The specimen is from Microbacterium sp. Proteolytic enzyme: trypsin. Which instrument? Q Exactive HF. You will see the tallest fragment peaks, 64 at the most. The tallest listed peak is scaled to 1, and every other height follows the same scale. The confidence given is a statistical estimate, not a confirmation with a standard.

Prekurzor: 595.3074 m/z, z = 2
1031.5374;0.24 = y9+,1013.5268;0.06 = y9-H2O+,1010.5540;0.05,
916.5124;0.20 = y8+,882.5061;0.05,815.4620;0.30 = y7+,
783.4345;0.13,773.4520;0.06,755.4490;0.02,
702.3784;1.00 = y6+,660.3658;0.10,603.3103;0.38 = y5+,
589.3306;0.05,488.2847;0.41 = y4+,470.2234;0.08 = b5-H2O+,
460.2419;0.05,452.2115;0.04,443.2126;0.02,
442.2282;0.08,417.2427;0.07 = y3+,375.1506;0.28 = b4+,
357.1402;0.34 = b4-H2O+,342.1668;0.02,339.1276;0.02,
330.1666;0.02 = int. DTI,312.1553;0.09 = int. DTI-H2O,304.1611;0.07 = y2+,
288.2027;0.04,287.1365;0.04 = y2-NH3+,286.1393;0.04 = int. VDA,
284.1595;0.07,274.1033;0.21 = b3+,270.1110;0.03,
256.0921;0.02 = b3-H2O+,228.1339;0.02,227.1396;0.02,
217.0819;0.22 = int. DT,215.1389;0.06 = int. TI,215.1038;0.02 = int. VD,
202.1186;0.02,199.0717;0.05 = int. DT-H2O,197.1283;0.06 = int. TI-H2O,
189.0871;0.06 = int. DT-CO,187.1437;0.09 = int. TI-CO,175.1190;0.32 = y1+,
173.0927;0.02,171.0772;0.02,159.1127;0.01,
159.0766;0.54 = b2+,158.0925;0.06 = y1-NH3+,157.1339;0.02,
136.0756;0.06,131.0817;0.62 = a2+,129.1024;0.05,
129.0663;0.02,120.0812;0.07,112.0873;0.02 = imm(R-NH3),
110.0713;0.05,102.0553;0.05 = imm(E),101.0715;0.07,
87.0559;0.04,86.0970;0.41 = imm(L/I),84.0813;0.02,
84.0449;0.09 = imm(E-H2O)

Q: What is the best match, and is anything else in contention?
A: SADTIVDALER [very strong]

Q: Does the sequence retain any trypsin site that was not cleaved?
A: No site was missed.

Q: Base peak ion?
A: The m/z 702.3784 peak is y6+, meaning the last 6 residues (VDALER), charge 1+.

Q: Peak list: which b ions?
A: b2, b3 and b4.